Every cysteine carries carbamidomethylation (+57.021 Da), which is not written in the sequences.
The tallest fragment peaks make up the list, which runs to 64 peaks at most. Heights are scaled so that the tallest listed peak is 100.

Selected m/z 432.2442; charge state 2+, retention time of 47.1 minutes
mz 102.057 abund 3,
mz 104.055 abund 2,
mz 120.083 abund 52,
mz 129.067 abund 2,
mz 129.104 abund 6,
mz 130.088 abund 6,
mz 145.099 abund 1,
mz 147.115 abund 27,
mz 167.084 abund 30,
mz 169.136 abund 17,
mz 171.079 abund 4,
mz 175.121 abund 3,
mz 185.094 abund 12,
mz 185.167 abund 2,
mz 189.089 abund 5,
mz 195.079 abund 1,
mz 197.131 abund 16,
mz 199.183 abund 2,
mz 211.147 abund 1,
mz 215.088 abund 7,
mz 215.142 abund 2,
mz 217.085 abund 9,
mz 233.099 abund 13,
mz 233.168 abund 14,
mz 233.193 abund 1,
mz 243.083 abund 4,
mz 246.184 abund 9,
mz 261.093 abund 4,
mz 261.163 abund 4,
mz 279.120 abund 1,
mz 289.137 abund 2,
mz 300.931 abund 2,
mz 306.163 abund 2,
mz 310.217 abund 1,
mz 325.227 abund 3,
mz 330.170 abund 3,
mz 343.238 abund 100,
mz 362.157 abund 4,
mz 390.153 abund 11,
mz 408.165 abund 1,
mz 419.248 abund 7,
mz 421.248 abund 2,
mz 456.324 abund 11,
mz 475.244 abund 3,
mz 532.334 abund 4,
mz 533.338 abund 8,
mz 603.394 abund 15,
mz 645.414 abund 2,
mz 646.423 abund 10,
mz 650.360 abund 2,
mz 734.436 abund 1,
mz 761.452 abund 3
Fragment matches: 102.057 (a1), 104.055 (imm(M)), 120.083 (imm(F)), 129.104 (y1-H2O), 130.088 (y1-NH3), 147.115 (y1), 169.136 (internal PV-CO), 197.131 (internal PV), 211.147 (internal IP), 233.099 (a2), 233.168 (internal FI-CO), 243.083 (b2-H2O), 246.184 (y2), 261.093 (b2), 261.163 (internal FI), 279.120 (internal MF), 310.217 (internal IPV), 325.227 (y3-H2O), 343.238 (y3), 390.153 (b3-H2O), 408.165 (b3), 456.324 (y4), 603.394 (y5), 734.436 (y6)
Proposed peptide: EMFIPVK (99%)
Calculated mass: 862.4623 Da | Precursor error: +13.4 ppm | Intensity explained: 71% | Protein: ATP synthase subunit alpha (atpA, A0AAW9K0G7) | Residues: 496-502 | Residues whose order the peaks leave open: none

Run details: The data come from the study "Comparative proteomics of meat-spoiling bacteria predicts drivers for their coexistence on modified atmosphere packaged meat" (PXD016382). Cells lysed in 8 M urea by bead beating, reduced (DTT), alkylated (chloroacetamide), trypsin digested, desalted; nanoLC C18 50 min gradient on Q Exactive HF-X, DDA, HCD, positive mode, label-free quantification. Experimental condition: material: bacterial cells; medium: meat simulation medium; time: exponential growth phase. Protein cleavage by trypsin. Instrument: Q Exactive HF-X, HCD.